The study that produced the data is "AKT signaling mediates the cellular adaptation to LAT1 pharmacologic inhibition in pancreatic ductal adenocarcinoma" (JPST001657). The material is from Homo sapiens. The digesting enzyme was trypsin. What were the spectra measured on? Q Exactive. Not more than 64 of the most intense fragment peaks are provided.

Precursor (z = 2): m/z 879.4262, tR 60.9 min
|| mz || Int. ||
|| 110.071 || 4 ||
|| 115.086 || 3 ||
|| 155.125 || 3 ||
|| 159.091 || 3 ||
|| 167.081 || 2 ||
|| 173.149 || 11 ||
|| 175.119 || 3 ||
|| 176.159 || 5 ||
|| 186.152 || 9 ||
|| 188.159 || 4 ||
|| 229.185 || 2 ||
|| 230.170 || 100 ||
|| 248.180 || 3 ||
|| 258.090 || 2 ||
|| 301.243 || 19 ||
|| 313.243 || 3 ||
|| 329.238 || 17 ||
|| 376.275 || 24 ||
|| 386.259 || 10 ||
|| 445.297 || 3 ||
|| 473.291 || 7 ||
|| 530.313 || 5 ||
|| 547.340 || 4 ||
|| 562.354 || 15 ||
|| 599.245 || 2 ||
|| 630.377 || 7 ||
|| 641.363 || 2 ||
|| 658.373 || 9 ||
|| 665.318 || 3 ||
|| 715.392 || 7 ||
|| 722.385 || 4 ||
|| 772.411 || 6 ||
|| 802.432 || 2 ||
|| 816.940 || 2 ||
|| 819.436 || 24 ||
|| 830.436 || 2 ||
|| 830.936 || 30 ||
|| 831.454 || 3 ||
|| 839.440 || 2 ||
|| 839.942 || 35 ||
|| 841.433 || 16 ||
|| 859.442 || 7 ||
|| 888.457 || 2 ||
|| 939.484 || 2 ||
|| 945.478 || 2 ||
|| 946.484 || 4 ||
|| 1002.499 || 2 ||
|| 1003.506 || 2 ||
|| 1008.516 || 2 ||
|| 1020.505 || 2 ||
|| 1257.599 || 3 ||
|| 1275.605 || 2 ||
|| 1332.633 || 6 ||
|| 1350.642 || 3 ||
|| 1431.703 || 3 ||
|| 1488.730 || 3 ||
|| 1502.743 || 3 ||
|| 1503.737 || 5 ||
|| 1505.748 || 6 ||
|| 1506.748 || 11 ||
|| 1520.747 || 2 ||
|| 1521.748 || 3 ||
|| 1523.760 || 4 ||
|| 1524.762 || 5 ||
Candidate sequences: {"[+229.1629]-VGSGQGGS[+79.9663]PC[+57.0215]WK[+229.1629]": "99%"}
Mods: a TMT 6/10/11-plex tag on the N-terminus, phosphorylation on S8, carbamidomethylation on C10 and a TMT 6/10/11-plex tag on K12
Calculated monoisotopic mass: 1756.8374 Da
Precursor error: +0.3 ppm
Share of listed intensity explained: 57%
Bond coverage: 11 of 11
From protein: Histone-lysine N-methyltransferase 2B (KMT2B, Q9UMN6)
Species: Homo sapiens
Measured neutral mass: 1756.838 Da
What each peak is: imm W (159.091); tag ion (230.170); a1 (301.243); b1 (329.238); y1 (376.275); b2 (386.259); a3 (445.297); b3 (473.291); b4 (530.313); y2 (562.354); a5 (630.377); b5 (658.373); b6 (715.392); y3 (722.385); b7 (772.411); y4 (819.436); p-H3PO4 2+ (830.436); b8-H3PO4 (841.433); y5-H3PO4 (888.457); y6-H3PO4 (945.478); y7-H3PO4 (1002.499)